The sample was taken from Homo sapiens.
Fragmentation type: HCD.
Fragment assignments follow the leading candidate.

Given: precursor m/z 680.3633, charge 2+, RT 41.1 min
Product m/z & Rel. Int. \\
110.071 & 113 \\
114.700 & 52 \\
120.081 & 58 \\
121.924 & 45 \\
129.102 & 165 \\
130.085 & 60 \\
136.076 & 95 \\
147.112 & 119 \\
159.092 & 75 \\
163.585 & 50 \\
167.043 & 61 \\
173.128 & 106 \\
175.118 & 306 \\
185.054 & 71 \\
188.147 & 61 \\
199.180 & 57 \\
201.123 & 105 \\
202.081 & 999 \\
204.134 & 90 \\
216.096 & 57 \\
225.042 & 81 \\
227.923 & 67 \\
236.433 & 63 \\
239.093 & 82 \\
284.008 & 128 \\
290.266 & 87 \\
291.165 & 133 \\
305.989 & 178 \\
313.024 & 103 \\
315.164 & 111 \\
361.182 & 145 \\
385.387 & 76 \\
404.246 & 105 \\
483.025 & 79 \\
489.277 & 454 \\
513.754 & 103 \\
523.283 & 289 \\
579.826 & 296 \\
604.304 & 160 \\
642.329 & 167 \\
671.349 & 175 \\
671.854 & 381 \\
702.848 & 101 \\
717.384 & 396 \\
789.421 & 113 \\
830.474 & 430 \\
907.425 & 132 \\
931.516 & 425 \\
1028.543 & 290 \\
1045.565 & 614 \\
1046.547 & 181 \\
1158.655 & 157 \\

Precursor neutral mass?
1358.712 Da, which is the difference m/z − 1.00728 multiplied by 2.

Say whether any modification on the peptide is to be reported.
No, there is none to report.

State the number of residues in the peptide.
12 residues long.

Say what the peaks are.
y1 +R (175.118); y3 +AD (361.182); y4 +K (489.277); y5 +D (604.304); y6 +L (717.384); y7 +L (830.474); y8 +T (931.516); y9 +N (1045.565); y9^2 (523.283); y10 +I (1158.655); y10^2 (579.826); b2 +SN (202.081); b3 +I (315.164); y9-NH3 (1028.543); b2-NH3 (185.054); precursor-H2O^2 (671.349); precursor-NH3^2 (671.854); internal NT (216.096)

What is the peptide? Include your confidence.
SNINTLLDKADR, 0.99